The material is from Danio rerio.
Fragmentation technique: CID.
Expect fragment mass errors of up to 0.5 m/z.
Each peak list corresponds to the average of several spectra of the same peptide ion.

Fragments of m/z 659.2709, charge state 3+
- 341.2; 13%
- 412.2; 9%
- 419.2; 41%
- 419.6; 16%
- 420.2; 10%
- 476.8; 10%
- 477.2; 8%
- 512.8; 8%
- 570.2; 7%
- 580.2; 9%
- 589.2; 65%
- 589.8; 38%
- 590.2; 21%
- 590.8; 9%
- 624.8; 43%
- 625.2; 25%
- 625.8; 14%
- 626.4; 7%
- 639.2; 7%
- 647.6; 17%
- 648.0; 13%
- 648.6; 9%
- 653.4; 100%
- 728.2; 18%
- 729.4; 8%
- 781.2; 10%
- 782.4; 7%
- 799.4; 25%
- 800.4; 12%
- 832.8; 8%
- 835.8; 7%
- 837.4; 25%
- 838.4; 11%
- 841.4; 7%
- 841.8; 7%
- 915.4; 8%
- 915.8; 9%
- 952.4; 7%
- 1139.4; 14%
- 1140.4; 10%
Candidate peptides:
- FFSEGC(cam)APGADPTSNMC(cam)K (90%)
Modified residues: carbamidomethylation on C6 and carbamidomethylation on C17; Molecular formula: C82H122N22O29S3; Matched intensity: 63%; Cleavages seen: 8 of 17
Ion assignments: 639.2 [y5], 837.4 [y7], 419.2 [y7^2+], 952.4 [y8], 476.8 [y8^2+], 589.2 [y11^2+], 624.8 [y12^2+], 841.8 [y16^2+], 728.2 [b6], 799.4 [b7], 1139.4 [b11], 570.2 [b11^2+], 835.8 [b16^2+], 915.8 [b17^2+], 580.2 [y11-18^2+], 781.2 [b7-18], 653.4 [precursor-18^3+], 800.4 [b7 13C], 838.4 [y7 13C], 1140.4 [b11 13C]